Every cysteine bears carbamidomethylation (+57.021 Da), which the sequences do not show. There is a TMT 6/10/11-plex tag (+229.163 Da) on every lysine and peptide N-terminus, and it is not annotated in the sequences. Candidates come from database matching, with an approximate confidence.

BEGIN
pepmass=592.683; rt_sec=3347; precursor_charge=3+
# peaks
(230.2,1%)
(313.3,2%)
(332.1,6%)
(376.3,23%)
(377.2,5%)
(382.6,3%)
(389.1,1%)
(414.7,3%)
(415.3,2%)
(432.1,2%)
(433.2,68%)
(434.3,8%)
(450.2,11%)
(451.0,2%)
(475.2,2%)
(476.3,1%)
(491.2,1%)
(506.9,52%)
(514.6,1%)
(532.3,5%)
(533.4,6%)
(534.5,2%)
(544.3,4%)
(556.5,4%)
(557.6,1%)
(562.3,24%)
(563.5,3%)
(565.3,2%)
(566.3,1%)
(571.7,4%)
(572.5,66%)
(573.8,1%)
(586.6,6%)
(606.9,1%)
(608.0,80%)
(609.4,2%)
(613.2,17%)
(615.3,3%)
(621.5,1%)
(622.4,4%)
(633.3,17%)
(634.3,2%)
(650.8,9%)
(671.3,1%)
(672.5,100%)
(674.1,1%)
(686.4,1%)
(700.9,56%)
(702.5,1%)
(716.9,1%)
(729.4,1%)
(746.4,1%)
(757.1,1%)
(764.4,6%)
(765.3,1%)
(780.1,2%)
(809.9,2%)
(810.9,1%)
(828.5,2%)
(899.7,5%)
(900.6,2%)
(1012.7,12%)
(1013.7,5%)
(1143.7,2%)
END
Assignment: AVDTIVAIMAEGK
P(correct): 99%
Mods: only the fixed ones | Formula: C73[13C]8H140N16[15N]2O23S | Monoisotopic mass: 1775.0269 Da | Explained intensity: 83% | Backbone bonds with an ion: 7 of 12 | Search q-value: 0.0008 | From protein: Malignant T-cell-amplified sequence 1 (MCTS1, Q9ULC4) | Residues: 127-139 | Taxon: Homo sapiens | Stretches of unproven order: A1-V6
Identified fragments:
y1: 376.3
y1 iso1: 377.2
y5^2: 382.6
b6^2: 414.7
y2: 433.2
y2 iso1: 434.3
b7^2: 450.2
y7^2: 475.2
b8^2: 506.9
y3-H2O: 544.3
y3: 562.3
b9^2: 572.5
b10^2: 608.0
y4-H2O: 615.3
y10-H2O^2: 622.4
y4: 633.3
y4 iso1: 634.3
b11^2: 672.5
b12^2: 700.9
y5: 764.4
y5 iso1: 765.3
b6: 828.5
b8: 1012.7
b8 iso1: 1013.7
b9: 1143.7

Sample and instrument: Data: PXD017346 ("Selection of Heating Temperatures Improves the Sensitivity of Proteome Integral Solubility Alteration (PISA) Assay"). Material from Homo sapiens was analysed. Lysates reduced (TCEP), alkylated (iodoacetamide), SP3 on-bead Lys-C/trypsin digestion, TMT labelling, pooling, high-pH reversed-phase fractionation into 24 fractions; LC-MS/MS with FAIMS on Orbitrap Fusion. The sample: material: cell line lysate. Protein digestion was performed with trypsin. Run on Orbitrap Fusion, fragmented with CID. Fragment m/z values are accurate only to about 0.5.